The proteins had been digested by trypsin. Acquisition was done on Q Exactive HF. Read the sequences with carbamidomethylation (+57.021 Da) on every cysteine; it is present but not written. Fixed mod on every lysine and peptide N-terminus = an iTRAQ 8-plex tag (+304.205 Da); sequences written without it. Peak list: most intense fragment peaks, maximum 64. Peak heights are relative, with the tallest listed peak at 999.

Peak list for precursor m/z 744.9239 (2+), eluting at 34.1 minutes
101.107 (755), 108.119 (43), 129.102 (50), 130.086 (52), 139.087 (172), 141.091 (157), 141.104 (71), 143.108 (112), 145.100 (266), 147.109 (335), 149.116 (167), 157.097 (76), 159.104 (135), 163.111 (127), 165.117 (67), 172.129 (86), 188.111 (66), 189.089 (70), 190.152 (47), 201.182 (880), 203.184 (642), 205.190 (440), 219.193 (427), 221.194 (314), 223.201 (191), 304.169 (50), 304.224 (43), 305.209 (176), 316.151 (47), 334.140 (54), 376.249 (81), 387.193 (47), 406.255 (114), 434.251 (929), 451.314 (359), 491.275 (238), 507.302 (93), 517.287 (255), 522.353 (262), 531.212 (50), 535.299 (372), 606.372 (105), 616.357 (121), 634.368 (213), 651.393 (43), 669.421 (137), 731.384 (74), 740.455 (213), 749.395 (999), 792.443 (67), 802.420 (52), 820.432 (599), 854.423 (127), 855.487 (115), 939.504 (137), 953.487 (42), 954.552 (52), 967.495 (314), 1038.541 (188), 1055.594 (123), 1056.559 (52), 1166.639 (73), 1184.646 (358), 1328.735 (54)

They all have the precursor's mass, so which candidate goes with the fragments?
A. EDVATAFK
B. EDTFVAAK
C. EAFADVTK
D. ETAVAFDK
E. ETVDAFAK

Choose E, ETVDAFAK. The b and y ions that match come to 6 for A, 6 for B, 4 for C, 6 for D and 14 for E.

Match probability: 99%
Fragment ions:
451.314	y1 +K
522.353	y2 +A
669.421	y3 +F
740.455	y4 +A
855.487	y5 +D
954.552	y6 +V
1055.594	y7 +T
434.251	b1 +E
535.299	b2 +T
634.368	b3 +V
749.395	b4 +D
820.432	b5 +A
967.495	b6 +F
1038.541	b7 +A
517.287	b2-H2O
616.357	b3-H2O
731.384	b4-H2O
802.420	b5-H2O
406.255	a1
507.302	a2
606.372	a3
939.504	a6
316.151	TVD internal
334.140	DAF internal
305.209	cleaved tag